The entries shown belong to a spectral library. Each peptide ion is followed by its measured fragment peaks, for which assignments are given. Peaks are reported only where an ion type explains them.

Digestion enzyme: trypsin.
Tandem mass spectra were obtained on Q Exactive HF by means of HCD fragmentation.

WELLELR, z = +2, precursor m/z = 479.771
pic 102.055 / 2 imm E
pic 158.092 / 2 y1-NH3
pic 159.092 / 61 imm W
pic 175.120 / 14 y1
pic 271.176 / 3 y2-NH3
pic 288.135 / 21 a2
pic 288.203 / 39 y2
pic 316.129 / 31 b2
pic 417.245 / 16 y3
pic 471.258 / 9 prec-NH3++
pic 530.329 / 32 y4
pic 643.413 / 100 y5
pic 754.446 / 23 y6-H2O
pic 772.456 / 62 y6
Posterior probability: 99%

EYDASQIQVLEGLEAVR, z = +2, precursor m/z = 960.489
pic 345.224 / 23 y3
pic 390.130 / 39 b3-H2O
pic 408.140 / 24 b3
pic 461.165 / 19 b4-H2O
pic 644.372 / 68 y6
pic 773.416 / 59 y7
pic 807.351 / 18 b7
pic 886.497 / 100 y8
pic 985.566 / 64 y9
pic 1096.599 / 18 y10-NH3
pic 1226.706 / 67 y11
Posterior probability: 99%

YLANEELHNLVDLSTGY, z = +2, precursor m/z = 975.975
pic 136.076 / 68 imm Y
pic 182.082 / 40 y1
pic 189.088 / 25 int ST
pic 239.103 / 100 y2
pic 249.160 / 73 a2
pic 277.155 / 79 b2
pic 340.151 / 68 y3
pic 409.175 / 19 y4-H2O
pic 427.179 / 23 y4
pic 599.297 / 21 b10++
pic 706.345 / 69 b12++
pic 762.879 / 23 b13++
pic 1197.596 / 38 b10
pic 1296.657 / 90 b11
pic 1411.693 / 81 b12
pic 1524.787 / 31 b13
Posterior probability: 99%

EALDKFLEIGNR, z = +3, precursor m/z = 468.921
pic 102.055 / 11 a1
pic 120.081 / 12 imm F
pic 173.092 / 9 a2
pic 175.118 / 8 y1
pic 183.076 / 5 b2-H2O
pic 244.127 / 7 int DK
pic 346.182 / 100 y3
pic 459.268 / 73 y4
pic 588.309 / 38 y5
pic 686.348 / 27 b6-H2O
pic 701.394 / 9 y6
pic 848.460 / 6 y7
pic 928.473 / 8 b8-H2O
Posterior probability: 99%

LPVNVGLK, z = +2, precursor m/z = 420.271
pic 129.103 / 10 y1-H2O
pic 130.086 / 6 y1-NH3
pic 147.113 / 10 y1
pic 169.134 / 15 int PV-CO
pic 183.149 / 9 a2
pic 197.129 / 5 int PV
pic 211.144 / 8 b2
pic 214.119 / 2 int VN
pic 260.199 / 3 y2
pic 311.171 / 4 int PVN
pic 317.219 / 7 y3
pic 363.729 / 100 y7++
pic 410.239 / 3 int PVNV
pic 416.289 / 3 y4
pic 530.331 / 24 y5
pic 563.322 / 3 b6-NH3
pic 629.399 / 33 y6
pic 726.452 / 43 y7
Posterior probability: 99%